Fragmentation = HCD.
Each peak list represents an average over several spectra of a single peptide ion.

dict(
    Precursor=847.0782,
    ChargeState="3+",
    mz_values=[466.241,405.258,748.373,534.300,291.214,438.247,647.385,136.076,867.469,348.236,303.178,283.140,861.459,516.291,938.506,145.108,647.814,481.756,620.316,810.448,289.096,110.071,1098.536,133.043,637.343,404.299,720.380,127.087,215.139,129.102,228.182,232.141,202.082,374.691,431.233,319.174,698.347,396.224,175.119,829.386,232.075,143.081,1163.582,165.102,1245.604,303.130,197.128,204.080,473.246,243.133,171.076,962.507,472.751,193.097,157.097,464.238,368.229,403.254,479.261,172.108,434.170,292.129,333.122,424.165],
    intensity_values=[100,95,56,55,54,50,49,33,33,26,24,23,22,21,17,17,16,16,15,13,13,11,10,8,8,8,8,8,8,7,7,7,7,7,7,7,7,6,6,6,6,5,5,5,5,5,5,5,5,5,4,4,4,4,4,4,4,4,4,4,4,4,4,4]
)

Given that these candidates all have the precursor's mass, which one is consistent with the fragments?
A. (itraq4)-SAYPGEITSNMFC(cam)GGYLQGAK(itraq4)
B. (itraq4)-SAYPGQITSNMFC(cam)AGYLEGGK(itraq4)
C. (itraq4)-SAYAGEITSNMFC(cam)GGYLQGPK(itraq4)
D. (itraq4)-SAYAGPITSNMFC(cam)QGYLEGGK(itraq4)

(itraq4)-SAYPGQITSNMFC(cam)AGYLEGGK(itraq4), candidate B. Compare the matched b and y ions: 5 for A, 18 for B, 4 for C and 10 for D.

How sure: 99%
Matched peaks: [(133.043, "imm C(cam)"), (136.076, "imm Y"), (145.108, "intact tag"), (197.128, "internal-IT-H2O"), (202.082, "internal-SN"), (204.080, "internal-C(cam)A-CO"), (215.139, "internal-IT"), (232.075, "internal-C(cam)A"), (232.141, "b1"), (243.133, "internal-LE"), (283.140, "internal-PGQ"), (289.096, "internal-C(cam)AG"), (291.214, "y1"), (292.129, "internal-AGY"), (303.130, "internal-TSN"), (303.178, "b2"), (333.122, "internal-SNM"), (348.236, "y2"), (396.224, "internal-PGQI"), (405.258, "y3"), (434.170, "internal-TSNM"), (438.247, "a3"), (466.241, "b3"), (516.291, "y4-H2O"), (534.300, "y4"), (620.316, "b5"), (647.385, "y5"), (720.380, "a6"), (748.373, "b6"), (810.448, "y6"), (861.459, "b7"), (867.469, "y7"), (938.506, "y8"), (962.507, "b8"), (1098.536, "y9"), (1163.582, "b10"), (1245.604, "y10")]